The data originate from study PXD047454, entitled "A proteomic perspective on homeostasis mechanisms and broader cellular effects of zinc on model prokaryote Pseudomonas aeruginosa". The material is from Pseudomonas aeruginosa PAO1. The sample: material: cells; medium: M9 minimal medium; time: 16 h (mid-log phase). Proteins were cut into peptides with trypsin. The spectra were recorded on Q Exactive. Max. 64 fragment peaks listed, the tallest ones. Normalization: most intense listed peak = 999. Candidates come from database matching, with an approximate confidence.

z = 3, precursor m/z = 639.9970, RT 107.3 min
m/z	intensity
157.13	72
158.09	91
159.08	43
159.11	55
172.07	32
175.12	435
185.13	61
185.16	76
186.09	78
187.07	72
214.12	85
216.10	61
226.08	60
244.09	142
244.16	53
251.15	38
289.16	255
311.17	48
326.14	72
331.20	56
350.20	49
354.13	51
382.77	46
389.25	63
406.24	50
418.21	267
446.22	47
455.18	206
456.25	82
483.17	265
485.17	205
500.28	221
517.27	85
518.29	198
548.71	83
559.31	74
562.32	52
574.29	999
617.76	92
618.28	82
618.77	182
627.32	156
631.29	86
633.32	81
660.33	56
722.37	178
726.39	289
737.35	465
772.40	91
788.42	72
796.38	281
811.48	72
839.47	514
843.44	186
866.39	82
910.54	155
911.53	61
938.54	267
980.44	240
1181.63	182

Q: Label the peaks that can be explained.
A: 175.12 is y1 | 289.16 is y3 | 418.21 is y4 | 517.27 is y5 | 574.29 is y6 | 737.35 is y7 | 866.39 is y8 | 980.44 is y9 | 186.09 is b2 | 627.32 is b6 | 726.39 is b7 | 839.47 is b8 | 938.54 is b9 | 1181.63 is b11 | 158.09 is a2 | 910.54 is a9 | 214.12 is internal VN | 216.10 is internal NE-CO | 226.08 is internal NE-H2O | 244.09 is internal NE

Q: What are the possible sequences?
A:
1. ANAVRDVLVNEYGVEGGR 0.99
Probably mixed in: GESVLHDVSNC[+57.0215]YIDSPK (3+), giving 187.07 is b2 | 244.16 is y2 | 331.20 is y3 | 446.22 is y4 | 559.31 is y5 | 722.37 is y6